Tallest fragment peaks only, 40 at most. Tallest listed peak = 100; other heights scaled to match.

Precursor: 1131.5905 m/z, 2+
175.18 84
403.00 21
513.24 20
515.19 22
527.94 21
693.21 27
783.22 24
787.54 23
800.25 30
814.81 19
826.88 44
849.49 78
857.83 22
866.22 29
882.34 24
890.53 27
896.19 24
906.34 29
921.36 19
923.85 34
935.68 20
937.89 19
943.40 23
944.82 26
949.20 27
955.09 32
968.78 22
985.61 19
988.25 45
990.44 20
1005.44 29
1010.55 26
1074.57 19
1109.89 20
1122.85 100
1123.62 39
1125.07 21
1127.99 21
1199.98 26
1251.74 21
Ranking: {"AGLRDLAEGQKVTYEVEIDR": "95%"}
Mods: none | Formula: C97H160N28O34 | Precursor mass error: +0.6 ppm | Cleavages seen: 6 of 19 | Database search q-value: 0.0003 | Measured neutral mass: 2261.166 Da | Order not shown by the fragments: A1-D5, L6-E8, G9-Q10, K11-T13, Y14-V16, E17-D19
Fragment ions: 175.18 = y1; 513.24 = b5; 826.88 = b8; 866.22 = b16²⁺; 923.85 = y7; 1122.85 = precursor-H2O²⁺; 1251.74 = y10

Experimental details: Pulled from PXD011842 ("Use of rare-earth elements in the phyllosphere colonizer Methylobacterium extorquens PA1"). Source organism: Methylorubrum extorquens PA1. Sample conditions: strain: PA1; material: bacterial cells. Proteins were proteolysed with trypsin. The instrument was Orbitrap Fusion, and the fragmentation method was HCD. Expect fragment mass errors of up to 0.5 m/z.